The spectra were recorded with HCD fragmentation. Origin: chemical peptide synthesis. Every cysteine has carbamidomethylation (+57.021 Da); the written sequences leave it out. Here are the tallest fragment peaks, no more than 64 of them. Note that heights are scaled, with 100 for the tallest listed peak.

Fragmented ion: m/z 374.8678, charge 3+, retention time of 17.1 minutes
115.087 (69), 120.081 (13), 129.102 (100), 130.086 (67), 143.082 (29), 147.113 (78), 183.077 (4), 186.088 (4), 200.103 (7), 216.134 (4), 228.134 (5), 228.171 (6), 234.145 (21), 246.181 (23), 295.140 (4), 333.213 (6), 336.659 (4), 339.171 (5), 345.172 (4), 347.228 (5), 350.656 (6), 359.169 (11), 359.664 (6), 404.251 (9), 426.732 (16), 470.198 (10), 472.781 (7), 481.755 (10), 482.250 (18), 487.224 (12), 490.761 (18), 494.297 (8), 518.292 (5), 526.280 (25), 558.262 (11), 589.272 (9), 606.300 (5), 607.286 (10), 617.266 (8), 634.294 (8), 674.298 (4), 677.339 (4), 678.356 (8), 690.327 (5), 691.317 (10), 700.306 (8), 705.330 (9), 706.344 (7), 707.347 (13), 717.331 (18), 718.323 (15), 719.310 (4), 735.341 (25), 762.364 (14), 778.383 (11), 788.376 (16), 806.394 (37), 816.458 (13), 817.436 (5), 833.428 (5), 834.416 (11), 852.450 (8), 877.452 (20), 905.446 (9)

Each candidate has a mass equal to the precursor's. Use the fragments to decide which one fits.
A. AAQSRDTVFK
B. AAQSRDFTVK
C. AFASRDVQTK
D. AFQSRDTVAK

Option B.

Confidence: 99%
Fragment annotation: 147.113 = y1+, 246.181 = y2+, 347.228 = y3+, 494.297 = y4+, 852.450 = y7+, 426.732 = y7++, 490.761 = y8++, 526.280 = y9++, 143.082 = b2+, 129.102 = y1-H2O+, 130.086 = y1-NH3+, 228.171 = y2-H2O+, 481.755 = y8-H2O++, 482.250 = y8-NH3++, 115.087 = a2+, 200.103 = int(AQ), 359.169 = int(SRD), 487.224 = int(QSRD), 120.081 = immonium F